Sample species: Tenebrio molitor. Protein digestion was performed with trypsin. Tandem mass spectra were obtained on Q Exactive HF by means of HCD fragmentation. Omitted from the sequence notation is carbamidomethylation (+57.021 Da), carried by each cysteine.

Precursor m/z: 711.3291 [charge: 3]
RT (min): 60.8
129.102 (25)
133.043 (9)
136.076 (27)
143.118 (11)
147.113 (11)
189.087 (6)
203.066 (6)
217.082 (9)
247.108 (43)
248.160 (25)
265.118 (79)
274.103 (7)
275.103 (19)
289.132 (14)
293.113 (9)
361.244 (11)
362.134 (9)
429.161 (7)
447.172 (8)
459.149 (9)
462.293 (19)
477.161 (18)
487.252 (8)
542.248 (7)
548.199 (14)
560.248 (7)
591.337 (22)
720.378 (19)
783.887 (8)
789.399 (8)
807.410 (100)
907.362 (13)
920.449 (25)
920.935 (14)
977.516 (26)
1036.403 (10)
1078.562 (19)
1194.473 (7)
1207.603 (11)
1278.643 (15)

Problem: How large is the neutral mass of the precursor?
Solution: (m/z − 1.00728) × 3 = 2130.965 Da.

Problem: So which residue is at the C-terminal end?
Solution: Lysine [K].

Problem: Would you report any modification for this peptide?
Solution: No, none.

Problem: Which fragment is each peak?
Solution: y(1) = 147.113; y(2) = 248.160; y(3) = 361.244; y(4) = 462.293; y(5) = 591.337; y(6) = 720.378; y(7) = 807.410; y(9) = 977.516; y(10) = 1078.562; y(11) = 1207.603; y(12) = 1278.643; y(14)^2 = 783.887; b(2) = 293.113; y(1)-18 = 129.102; y(7)-18 = 789.399; b(2)-18 = 275.103; b(3)-18 = 362.134; b(4)-18 = 477.161; b(5)-18 = 548.199; b(8)-18 = 907.362; b(9)-18 = 1036.403; b(11)-18 = 1194.473; a(2) = 265.118; internal SE-28 = 189.087; internal SD = 203.066; internal SE = 217.082; internal SDA = 274.103; internal CK = 289.132; internal SEET = 447.172; immonium C(cam) = 133.043; immonium Y = 136.076

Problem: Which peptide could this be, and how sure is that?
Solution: EYSDACKAETGISEETLTK
Conf.: firm, 99%

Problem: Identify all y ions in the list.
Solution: y1, y2, y3, y4, y5, y6, y7, y9, y10, y11, y12 and y14.

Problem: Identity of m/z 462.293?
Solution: m/z 462.293 is assigned as y(4), that is, the last 4 residues (TLTK), charge 1+.